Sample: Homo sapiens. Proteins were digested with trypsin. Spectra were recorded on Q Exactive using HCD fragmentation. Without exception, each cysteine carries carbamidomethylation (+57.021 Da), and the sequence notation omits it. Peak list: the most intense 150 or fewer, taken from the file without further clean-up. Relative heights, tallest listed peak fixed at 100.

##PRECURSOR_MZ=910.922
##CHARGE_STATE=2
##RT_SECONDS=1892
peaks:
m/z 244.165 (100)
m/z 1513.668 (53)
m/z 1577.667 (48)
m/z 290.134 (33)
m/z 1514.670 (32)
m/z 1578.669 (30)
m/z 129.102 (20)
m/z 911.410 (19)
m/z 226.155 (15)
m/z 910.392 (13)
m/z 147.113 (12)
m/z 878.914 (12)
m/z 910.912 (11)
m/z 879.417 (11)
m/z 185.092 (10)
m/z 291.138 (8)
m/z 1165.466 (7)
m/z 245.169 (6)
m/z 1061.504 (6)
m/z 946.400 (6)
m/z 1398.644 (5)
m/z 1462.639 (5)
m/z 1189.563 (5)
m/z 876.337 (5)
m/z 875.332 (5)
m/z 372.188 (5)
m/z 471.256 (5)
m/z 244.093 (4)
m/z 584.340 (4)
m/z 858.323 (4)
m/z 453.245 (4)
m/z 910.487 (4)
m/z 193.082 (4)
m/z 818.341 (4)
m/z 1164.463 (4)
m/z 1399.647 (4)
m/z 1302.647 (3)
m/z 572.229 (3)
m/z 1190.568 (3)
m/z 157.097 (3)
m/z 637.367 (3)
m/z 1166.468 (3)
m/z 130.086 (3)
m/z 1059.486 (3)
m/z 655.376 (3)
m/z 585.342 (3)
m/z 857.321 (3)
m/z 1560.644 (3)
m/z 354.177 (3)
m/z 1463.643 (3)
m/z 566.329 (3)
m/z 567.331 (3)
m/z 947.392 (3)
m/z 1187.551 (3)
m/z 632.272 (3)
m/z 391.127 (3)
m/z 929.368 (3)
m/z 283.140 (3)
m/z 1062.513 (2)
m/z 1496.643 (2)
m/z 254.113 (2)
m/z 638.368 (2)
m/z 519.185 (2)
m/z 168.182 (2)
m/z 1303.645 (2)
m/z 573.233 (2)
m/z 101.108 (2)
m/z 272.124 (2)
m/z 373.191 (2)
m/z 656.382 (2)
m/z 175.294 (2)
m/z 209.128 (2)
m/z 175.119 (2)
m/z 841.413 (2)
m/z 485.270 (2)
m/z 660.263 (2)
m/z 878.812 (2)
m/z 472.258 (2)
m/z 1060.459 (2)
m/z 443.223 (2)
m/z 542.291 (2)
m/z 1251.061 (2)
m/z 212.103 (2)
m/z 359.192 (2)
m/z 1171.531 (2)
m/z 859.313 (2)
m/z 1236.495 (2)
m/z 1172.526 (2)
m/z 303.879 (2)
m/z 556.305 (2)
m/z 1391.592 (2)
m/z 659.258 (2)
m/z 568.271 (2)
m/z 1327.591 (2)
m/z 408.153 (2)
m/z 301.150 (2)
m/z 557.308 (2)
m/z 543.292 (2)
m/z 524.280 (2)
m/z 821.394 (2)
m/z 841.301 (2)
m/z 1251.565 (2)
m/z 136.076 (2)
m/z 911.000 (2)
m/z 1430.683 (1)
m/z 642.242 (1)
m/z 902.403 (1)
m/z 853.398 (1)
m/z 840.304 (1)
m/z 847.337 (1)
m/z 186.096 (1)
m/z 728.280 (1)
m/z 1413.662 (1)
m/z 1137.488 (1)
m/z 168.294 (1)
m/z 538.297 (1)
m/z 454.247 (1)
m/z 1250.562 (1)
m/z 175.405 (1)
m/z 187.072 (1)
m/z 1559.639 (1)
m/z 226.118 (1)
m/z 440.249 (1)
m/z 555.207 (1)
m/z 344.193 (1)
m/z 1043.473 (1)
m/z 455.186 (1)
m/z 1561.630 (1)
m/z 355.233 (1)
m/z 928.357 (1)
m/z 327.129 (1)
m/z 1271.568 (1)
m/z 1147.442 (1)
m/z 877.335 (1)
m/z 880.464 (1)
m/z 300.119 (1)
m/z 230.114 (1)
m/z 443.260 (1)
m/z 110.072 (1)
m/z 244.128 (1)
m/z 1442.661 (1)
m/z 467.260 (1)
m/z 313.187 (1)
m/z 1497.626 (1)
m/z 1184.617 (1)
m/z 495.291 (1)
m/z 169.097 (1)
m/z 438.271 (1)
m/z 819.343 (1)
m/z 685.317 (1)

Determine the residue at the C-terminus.
Residue: lysine (K).

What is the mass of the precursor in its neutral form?
Computed: 1819.829 Da. Method: (m/z − 1.00728) × 2.

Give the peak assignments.
y1 147.113; y2 244.165; y3 359.192; y5 685.317; y6 841.413; y8 1061.504; y9 1189.563; y10 1302.647; y14^2 853.398; b2 187.072; b3 244.093; b4 391.127; b5 519.185; b6 632.272; b12 1462.639; b13 1577.667; y1-H2O 129.102; y1-NH3 130.086; y2-H2O 226.155; b4-CH4SO 327.129; b5-CH4SO 455.186; b6-CH4SO 568.271; b12-CH4SO 1398.644; b13-CH4SO 1513.668; b13-NH3 1560.644; prec-CH4SO^2 878.914; prec-NH3^2 902.403; prec^2 910.912; Imm-K 101.108; Imm-Y 136.076; y2 M+1 245.169; prec-CH4SO^2 M+1 879.417; prec^2 M+1 911.410; y8 M+1 1062.513; y9 M+1 1190.568; y10 M+1 1303.645; b12-CH4SO M+1 1399.647; b12 M+1 1463.643; b13-CH4SO M+1 1514.670; b13 M+1 1578.669

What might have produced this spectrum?
DAGM(+15.99)QLQGYRYYDPK
P(correct): 0.99

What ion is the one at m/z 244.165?
The ion observed at m/z 244.165 is y2. It represents the last 2 residues (PK), charge 1+.